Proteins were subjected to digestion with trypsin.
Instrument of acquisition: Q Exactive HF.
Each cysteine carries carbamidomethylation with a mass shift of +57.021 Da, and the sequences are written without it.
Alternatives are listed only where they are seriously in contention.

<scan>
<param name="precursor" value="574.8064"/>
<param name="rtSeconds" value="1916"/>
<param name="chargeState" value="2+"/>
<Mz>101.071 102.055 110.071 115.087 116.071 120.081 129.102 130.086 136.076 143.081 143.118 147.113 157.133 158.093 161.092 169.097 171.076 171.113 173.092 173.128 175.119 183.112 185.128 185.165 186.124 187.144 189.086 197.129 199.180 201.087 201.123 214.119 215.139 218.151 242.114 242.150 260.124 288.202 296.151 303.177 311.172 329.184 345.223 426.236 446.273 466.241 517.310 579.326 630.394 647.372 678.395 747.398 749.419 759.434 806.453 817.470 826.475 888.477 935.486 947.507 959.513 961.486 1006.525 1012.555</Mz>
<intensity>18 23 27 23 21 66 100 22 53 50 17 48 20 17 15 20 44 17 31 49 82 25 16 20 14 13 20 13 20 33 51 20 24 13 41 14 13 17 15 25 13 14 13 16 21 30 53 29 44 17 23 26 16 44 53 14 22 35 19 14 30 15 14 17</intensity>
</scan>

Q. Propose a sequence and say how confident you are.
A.
1. AAAEGAVLGAYR, 0.99

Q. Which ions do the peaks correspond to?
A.
Imm-E 102.055
a2 115.087
Imm-Y 136.076
b2 143.081
y1-NH3 158.093
y1 175.119
a3 186.124
b3 214.119
internal-LGA 242.150
y4 466.241
y5 579.326
y6 678.395
y7 749.419
y8 806.453
y9 935.486
y10 1006.525

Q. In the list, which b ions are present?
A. b2 and b3.